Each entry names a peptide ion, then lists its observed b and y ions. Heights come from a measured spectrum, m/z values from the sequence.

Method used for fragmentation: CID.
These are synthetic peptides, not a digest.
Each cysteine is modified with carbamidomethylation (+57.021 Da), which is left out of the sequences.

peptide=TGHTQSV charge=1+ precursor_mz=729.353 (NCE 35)
296.135 <19> <b3>
333.177 <2> <y3>
397.183 <41> <b4>
434.225 <9> <y4>
525.242 <100> <b5>
571.283 <83> <y5>
612.274 <88> <b6>
628.305 <3> <y6>

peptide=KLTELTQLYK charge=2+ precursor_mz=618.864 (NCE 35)
242.186 <10> <b2>
310.176 <14> <y2>
326.687 <2> <y5++>
343.234 <4> <b3>
423.260 <7> <y3>
464.279 <2> <b8++>
472.277 <4> <b4>
545.811 <6> <b9++>
551.319 <7> <y4>
554.816 <2> <y9++>
585.361 <7> <b5>
652.366 <24> <y5>
686.408 <6> <b6>
765.451 <25> <y6>
814.467 <9> <b7>
894.493 <22> <y7>
927.551 <24> <b8>
995.541 <100> <y8>
1090.614 <26> <b9>
1108.625 <65> <y9>

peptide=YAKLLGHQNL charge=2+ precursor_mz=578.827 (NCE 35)
235.108 <10> <b2>
246.145 <10> <y2>
295.189 <1> <b5++>
341.188 <3> <y6++>
363.203 <15> <b3>
374.203 <16> <y3>
392.229 <4> <b7++>
397.730 <4> <y7++>
456.259 <29> <b8++>
461.777 <78> <y8++>
476.287 <67> <b4>
497.296 <18> <y9++>
511.262 <23> <y4>
513.280 <82> <b9++>
568.284 <100> <y5>
589.371 <56> <b5>
646.392 <16> <b6>
681.368 <65> <y6>
783.451 <51> <b7>
794.452 <63> <y7>
911.510 <27> <b8>
922.547 <21> <y8>
993.584 <3> <y9>
1025.553 <2> <b9>

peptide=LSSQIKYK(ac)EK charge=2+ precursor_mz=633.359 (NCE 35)
201.123 <4> <b2>
276.155 <6> <y2>
329.200 <3> <b6++>
416.214 <15> <b4>
425.755 <4> <y6++>
446.261 <17> <y3>
489.785 <8> <y7++>
529.298 <12> <b5>
533.301 <100> <y8++>
560.306 <2> <b9++>
576.817 <72> <y9++>
609.324 <61> <y4>
657.393 <2> <b6>
737.419 <70> <y5>
820.456 <10> <b7>
850.503 <45> <y6>
978.562 <10> <y7>
990.562 <17> <b8>
1065.594 <17> <y8>
1119.604 <25> <b9>
1152.626 <3> <y9>

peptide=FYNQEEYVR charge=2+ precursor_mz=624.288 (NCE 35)
274.187 <7> <y2>
283.650 <38> <y4++>
311.139 <18> <b2>
425.182 <7> <b3>
437.251 <21> <y3>
469.222 <14> <y7++>
550.754 <9> <y8++>
553.241 <8> <b4>
566.293 <31> <y4>
682.283 <7> <b5>
695.336 <34> <y5>
811.326 <6> <b6>
823.394 <28> <y6>
937.437 <100> <y7>
974.389 <3> <b7>
1073.457 <7> <b8>
1100.501 <4> <y8>

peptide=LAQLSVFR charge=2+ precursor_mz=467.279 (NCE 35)
175.119 <14> <y1>
185.128 <22> <b2>
254.648 <4> <y4++>
313.187 <47> <b3>
322.187 <39> <y2>
375.219 <100> <y6++>
410.737 <9> <y7++>
421.256 <29> <y3>
426.271 <35> <b4>
508.288 <99> <y4>
513.303 <13> <b5>
612.372 <6> <b6>
621.372 <84> <y5>
749.430 <55> <y6>
759.440 <4> <b7>
820.468 <10> <y7>

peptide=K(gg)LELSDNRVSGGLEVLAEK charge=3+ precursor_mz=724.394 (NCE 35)
276.155 <1> <y2>
299.682 <1> <b4++>
347.193 <3> <y3>
356.229 <8> <b2>
460.277 <2> <y4>
485.272 <8> <b3>
535.783 <2> <b8++>
559.345 <4> <y5>
585.317 <4> <b9++>
598.356 <6> <b4>
628.833 <3> <b10++>
629.362 <2> <y12++>
657.344 <2> <b11++>
685.388 <2> <b5>
686.383 <87> <y13++>
688.388 <3> <y6>
742.397 <2> <b13++>
743.897 <6> <y14++>
787.413 <16> <y15++>
800.415 <11> <b6>
801.472 <4> <y7>
806.918 <6> <b14++>
843.955 <43> <y16++>
856.452 <6> <b15++>
858.493 <2> <y8>
908.476 <100> <y17++>
912.994 <2> <b16++>
915.515 <4> <y9>
948.513 <3> <b17++>
965.018 <8> <y18++>
1002.547 <5> <y10>
1013.034 <3> <b18++>
1101.615 <1> <y11>

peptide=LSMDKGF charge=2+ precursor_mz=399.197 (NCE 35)
166.086 <2> <y1>
201.123 <38> <b2>
223.108 <1> <y2>
299.139 <4> <y5++>
342.655 <1> <y6++>
351.203 <2> <y3>
447.191 <1> <b4>
466.230 <14> <y4>
575.286 <1> <b5>
597.270 <100> <y5>
632.307 <2> <b6>
684.302 <35> <y6>

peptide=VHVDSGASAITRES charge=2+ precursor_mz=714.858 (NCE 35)
237.135 <36> <b2>
333.664 <1> <b7++>
336.203 <31> <b3>
382.201 <6> <y7++>
391.194 <7> <y3>
417.719 <2> <y8++>
451.230 <17> <b4>
469.241 <2> <b10++>
492.241 <24> <y4>
538.262 <15> <b5>
595.283 <9> <b6>
596.794 <2> <y12++>
597.815 <26> <b12++>
605.325 <16> <y5>
662.336 <82> <b13++>
665.323 <62> <y13++>
666.321 <24> <b7>
676.362 <22> <y6>
753.353 <8> <b8>
763.394 <25> <y7>
824.390 <9> <b9>
834.432 <12> <y8>
891.453 <27> <y9>
937.474 <18> <b10>
978.485 <44> <y10>
1038.521 <5> <b11>
1093.512 <72> <y11>
1192.580 <100> <y12>
1194.623 <5> <b12>

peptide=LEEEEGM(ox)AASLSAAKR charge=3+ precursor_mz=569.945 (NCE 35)
243.134 <13> <b2>
372.177 <3> <b3>
402.240 <1> <y8++>
437.759 <2> <y9++>
501.219 <3> <b4>
511.277 <1> <y10++>
532.320 <2> <y5>
539.787 <19> <y11++>
604.309 <14> <y12++>
630.262 <1> <b5>
668.830 <25> <y13++>
732.436 <2> <y7>
733.351 <100> <y14++>
797.872 <20> <y15++>

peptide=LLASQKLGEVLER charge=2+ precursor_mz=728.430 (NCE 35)
227.175 <6> <b2>
298.213 <4> <b3>
304.162 <6> <y2>
351.693 <3> <y6++>
385.245 <3> <b4>
417.246 <11> <y3>
472.282 <8> <y8++>
513.303 <11> <b5>
516.314 <20> <y4>
579.828 <28> <y10++>
615.346 <65> <y11++>
641.398 <13> <b6>
645.357 <9> <y5>
671.888 <35> <y12++>
702.378 <100> <y6>
754.482 <23> <b7>
811.504 <4> <b8>
815.462 <94> <y7>
940.546 <11> <b9>
943.557 <58> <y8>
1039.615 <6> <b10>
1071.616 <16> <y9>
1152.699 <4> <b11>
1158.648 <18> <y10>
1229.685 <23> <y11>
1281.741 <11> <b12>

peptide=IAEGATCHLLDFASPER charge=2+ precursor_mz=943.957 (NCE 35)
371.193 <1> <b4>
401.214 <17> <y3>
442.230 <1> <b5>
488.246 <25> <y4>
524.277 <2> <y9++>
543.277 <2> <b6>
559.283 <13> <y5>
592.807 <4> <y10++>
672.822 <3> <y11++>
703.308 <3> <b7>
706.352 <100> <y6>
723.346 <10> <y12++>
743.853 <2> <b14++>
758.864 <8> <y13++>
787.375 <42> <y14++>
792.380 <6> <b15++>
821.379 <44> <y7>
840.367 <22> <b8>
851.896 <27> <y15++>
856.901 <1> <b16++>
887.415 <20> <y16++>
934.463 <81> <y8>
953.451 <16> <b9>
1047.547 <37> <y9>
1066.535 <27> <b10>
1181.562 <75> <b11>
1184.606 <45> <y10>
1328.630 <15> <b12>
1344.636 <33> <y11>
1399.667 <29> <b13>
1445.684 <24> <y12>
1486.699 <16> <b14>
1516.721 <4> <y13>
1573.743 <5> <y14>
1702.785 <3> <y15>
1712.795 <8> <b16>

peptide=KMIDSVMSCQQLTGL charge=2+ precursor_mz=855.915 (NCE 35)
290.171 <3> <y3>
373.227 <3> <b3>
403.255 <4> <y4>
488.254 <6> <b4>
526.732 <1> <b9++>
531.314 <6> <y5>
575.286 <3> <b5>
590.762 <5> <b10++>
654.791 <15> <b11++>
659.372 <8> <y6>
674.354 <26> <b6>
711.333 <9> <b12++>
761.857 <29> <b13++>
790.367 <100> <b14++>
805.395 <41> <b7>
819.403 <12> <y7>
892.427 <15> <b8>
906.435 <19> <y8>
1037.475 <22> <y9>
1052.457 <10> <b9>
1136.544 <3> <y10>
1180.516 <13> <b10>
1223.576 <4> <y11>
1308.574 <12> <b11>
1338.603 <5> <y12>
1421.659 <17> <b12>
1451.687 <4> <y13>

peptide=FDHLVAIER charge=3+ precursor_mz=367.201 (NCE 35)
175.119 <6> <y1>
209.126 <20> <y3++>
244.645 <27> <y4++>
257.126 <3> <b4++>
294.179 <6> <y5++>
304.162 <66> <y2>
306.661 <46> <b5++>
342.179 <19> <b6++>
350.721 <1> <y6++>
398.721 <6> <b7++>
400.162 <9> <b3>
417.246 <61> <y3>
419.251 <7> <y7++>
476.764 <34> <y8++>
488.283 <100> <y4>
513.246 <11> <b4>
587.351 <3> <y5>
612.314 <24> <b5>
683.351 <20> <b6>